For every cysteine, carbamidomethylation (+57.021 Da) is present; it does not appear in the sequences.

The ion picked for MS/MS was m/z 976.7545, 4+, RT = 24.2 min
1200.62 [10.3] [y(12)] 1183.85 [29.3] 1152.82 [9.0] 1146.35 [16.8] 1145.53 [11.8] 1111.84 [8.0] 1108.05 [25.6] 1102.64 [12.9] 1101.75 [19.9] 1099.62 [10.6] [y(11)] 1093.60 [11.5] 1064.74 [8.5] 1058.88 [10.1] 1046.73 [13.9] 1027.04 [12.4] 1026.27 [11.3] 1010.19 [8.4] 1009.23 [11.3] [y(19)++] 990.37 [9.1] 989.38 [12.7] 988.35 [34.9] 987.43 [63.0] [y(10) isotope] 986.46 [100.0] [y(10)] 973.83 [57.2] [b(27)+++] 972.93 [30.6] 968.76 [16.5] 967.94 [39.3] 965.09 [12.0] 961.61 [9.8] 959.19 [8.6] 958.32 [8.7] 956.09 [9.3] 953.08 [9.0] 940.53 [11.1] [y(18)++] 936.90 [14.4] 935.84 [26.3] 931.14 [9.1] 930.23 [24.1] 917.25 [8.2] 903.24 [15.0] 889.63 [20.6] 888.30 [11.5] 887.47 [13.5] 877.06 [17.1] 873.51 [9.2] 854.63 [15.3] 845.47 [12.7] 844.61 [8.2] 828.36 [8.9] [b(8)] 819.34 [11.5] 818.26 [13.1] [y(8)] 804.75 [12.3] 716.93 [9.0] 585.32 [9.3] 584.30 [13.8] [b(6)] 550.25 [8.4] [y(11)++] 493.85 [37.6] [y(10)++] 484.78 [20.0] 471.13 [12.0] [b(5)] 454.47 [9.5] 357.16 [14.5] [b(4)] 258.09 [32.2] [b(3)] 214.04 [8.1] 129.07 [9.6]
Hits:
* SGIVNIEDSGDKCQVVSVHKPGFHLTIPATGDVVTAR (confidence 0.90)
Theoretical neutral mass: 3902.9949 Da; Mass error: -1.5 ppm; Bonds covered: 11 of 36; Source protein: Csl4 (Csl4, Q9VKJ4)

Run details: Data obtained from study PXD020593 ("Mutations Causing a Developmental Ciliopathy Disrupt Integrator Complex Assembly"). Species in the dataset: Drosophila melanogaster and Homo sapiens. Experimental condition: strain: S2. Protein digestion was performed with trypsin. The peptides were measured on Orbitrap Fusion. Fragment m/z values are accurate only to about 0.5.